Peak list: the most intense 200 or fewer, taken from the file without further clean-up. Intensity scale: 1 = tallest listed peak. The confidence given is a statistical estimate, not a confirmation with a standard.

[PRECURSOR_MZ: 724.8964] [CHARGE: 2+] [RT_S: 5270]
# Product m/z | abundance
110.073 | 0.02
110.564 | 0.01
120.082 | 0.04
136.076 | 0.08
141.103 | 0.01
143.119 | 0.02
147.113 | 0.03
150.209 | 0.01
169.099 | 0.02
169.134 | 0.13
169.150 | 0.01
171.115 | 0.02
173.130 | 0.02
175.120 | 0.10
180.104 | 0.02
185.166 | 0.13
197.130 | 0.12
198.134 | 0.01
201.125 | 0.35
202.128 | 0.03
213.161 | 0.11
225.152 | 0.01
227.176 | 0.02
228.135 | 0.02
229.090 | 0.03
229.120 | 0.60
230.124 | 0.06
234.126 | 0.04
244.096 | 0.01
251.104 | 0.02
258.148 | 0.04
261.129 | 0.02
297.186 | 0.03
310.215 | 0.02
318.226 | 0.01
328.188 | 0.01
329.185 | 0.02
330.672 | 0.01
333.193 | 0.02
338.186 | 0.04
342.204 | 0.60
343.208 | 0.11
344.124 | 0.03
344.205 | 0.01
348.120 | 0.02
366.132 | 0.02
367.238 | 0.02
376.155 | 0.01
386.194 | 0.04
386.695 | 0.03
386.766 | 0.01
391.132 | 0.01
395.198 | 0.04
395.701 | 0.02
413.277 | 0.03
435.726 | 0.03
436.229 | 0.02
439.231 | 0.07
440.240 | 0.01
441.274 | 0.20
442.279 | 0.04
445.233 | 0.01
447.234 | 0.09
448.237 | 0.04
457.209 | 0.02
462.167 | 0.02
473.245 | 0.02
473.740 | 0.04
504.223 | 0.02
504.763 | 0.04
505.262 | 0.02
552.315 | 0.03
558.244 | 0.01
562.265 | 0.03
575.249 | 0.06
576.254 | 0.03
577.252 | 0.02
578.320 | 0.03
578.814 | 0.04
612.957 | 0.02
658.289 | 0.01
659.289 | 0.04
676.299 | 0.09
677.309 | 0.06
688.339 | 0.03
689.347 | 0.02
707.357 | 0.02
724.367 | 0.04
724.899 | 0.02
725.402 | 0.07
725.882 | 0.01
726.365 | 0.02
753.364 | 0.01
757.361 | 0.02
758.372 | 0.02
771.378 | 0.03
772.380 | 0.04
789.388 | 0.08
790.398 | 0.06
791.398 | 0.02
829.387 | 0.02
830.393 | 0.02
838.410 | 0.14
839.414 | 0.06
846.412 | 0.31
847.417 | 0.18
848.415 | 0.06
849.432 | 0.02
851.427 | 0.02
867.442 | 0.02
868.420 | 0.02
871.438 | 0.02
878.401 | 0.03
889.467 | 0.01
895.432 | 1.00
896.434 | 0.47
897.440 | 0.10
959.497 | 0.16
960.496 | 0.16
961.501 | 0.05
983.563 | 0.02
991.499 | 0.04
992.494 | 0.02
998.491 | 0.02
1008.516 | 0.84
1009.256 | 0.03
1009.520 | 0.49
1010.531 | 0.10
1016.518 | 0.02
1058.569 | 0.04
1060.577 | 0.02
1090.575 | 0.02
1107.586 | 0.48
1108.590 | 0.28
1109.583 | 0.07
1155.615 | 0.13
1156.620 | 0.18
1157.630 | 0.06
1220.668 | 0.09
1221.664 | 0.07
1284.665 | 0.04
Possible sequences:
- DIIVIGND[Carbamidomethyl]ITYR, moderate
Observed mass: 1447.778 Da
Labelled peaks: 895.43 y7, 1008.52 y8, 229.12 b2, 342.20 b3, 1009.52 y8 13C, 1107.59 y9, 896.43 y7 13C, 201.13 a2, 1108.59 y9 13C, 441.27 b4, 838.41 y6, 185.17 int. IV-CO, 213.16 int. IV, 343.21 b3 13C, 1010.53 y8 13C2, 175.12 y1, 897.44 y7 13C2, 1220.67 y10, 136.08 Y immonium, 439.23 y3, 1221.66 y10 13C, 839.41 y6 13C, 230.12 b2 13C, 442.28 b4 13C, 504.76 y8 2+, 991.50 y8-NH3, 338.19 y2, 202.13 a2 13C, 878.40 y7-NH3, 552.32 y4, 344.12 int. GND[Carbamidomethyl], 413.28 a4, 724.90 p 2+, 992.49 y8-NH3 13C, 457.21 int. IGND[Carbamidomethyl], 143.12 int. IG-CO, 171.12 int. IG, 505.26 y8 2+ 13C, 227.18 int. II

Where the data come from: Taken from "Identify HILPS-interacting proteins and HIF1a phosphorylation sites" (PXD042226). The sample was prepared from Homo sapiens. Biotinylated RNA pull-downs run on SDS-PAGE, whole-lane gel slices excised; kinase reactions (PLK1, GST-HIF1a, cold ATP, 30°C 1 h) run on SDS-PAGE, GST-HIF1a bands excised; in-gel digestion, LC-MS/MS on Q Exactive. The sample: material: RNA pull-down eluate; treatment: bait: biotinylated antisense HILPS RNA (control). Enzyme: trypsin. The instrument was Q Exactive, and the fragmentation method was HCD.